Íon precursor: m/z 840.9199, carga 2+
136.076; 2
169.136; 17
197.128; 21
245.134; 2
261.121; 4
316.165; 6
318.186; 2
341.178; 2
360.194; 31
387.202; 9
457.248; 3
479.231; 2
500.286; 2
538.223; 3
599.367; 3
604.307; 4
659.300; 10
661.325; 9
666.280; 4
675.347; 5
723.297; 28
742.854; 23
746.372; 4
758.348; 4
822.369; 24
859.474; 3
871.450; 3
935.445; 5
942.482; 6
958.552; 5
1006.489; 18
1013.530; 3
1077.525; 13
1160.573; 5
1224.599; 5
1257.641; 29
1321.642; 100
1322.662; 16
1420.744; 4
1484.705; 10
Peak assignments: 538.223 = y4, 666.280 = y5, 723.297 = y6, 822.369 = y7, 935.445 = y8, 1006.489 = y9, 1077.525 = y10, 1224.599 = y11, 1321.642 = y12, 661.325 = y12++, 1484.705 = y13, 742.854 = y13++, 197.128 = b2, 360.194 = b3, 457.248 = b4, 604.307 = b5, 675.347 = b6, 746.372 = b7, 859.474 = b8, 958.552 = b9, 659.300 = y6-CH4SO, 871.450 = y8-CH4SO, 942.482 = y9-CH4SO, 1013.530 = y10-CH4SO, 1257.641 = y12-CH4SO, 169.136 = a2, 316.165 = internal PFA, 387.202 = internal PFAA, 479.231 = internal YPFA, 500.286 = internal PFAAI, 136.076 = imm. Y
Putative peptide: PVYPFAAIVGQDEM(+15.99)K, 99%
Modified residues: oxidation on M14
Monoisotopic mass: 1679.8229 Da
Mass error: +1.4 ppm
Cleavages seen: 10 of 14
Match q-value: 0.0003
Precursor neutral mass: 1679.825 Da

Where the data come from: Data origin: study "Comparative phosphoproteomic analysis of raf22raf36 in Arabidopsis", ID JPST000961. Biological source: Arabidopsis thaliana. Digestion: trypsin. Instrument | TripleTOF 5600.